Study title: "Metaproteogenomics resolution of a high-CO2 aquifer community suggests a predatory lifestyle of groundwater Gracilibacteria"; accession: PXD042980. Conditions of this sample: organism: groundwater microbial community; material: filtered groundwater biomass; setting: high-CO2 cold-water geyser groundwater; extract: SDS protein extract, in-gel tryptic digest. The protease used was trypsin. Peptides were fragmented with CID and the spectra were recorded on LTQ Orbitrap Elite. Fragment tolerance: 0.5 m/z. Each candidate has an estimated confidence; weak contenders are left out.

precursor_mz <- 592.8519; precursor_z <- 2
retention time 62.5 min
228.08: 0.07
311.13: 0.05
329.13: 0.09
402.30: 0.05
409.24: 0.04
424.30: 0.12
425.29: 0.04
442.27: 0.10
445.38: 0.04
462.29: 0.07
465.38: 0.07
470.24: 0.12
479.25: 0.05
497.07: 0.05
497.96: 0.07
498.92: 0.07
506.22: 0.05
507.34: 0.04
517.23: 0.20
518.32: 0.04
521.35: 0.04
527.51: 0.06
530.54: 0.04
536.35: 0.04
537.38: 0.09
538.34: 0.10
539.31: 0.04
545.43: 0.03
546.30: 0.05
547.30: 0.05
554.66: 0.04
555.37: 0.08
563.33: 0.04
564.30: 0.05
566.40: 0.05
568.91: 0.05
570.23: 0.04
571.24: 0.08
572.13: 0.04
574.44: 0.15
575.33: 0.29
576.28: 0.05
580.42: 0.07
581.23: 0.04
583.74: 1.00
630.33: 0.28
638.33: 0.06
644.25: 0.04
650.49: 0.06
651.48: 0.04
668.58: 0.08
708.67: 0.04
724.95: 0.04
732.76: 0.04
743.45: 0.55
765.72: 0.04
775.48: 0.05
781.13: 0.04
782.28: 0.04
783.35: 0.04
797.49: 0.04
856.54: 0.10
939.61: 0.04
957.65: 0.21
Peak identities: 402.30 y(3), 517.23 y(4), 630.33 y(5), 743.45 y(6), 856.54 y(7), 957.65 y(8), 228.08 b(2), 329.13 b(3), 442.27 b(4), 555.37 b(5), 668.58 b(6), 939.61 y(8)-H2O, 470.24 y(8)-H2O++, 311.13 b(3)-H2O, 424.30 b(4)-H2O, 537.38 b(5)-H2O, 538.34 b(5)-NH3, 650.49 b(6)-H2O, 583.74 p-H2O++, 518.32 y(4) iso1, 539.31 b(5)-NH3 iso1
Peptide: LNTILIDLNR [tentative, 50%]; alternatively INTILIDLNR [tentative, 50%]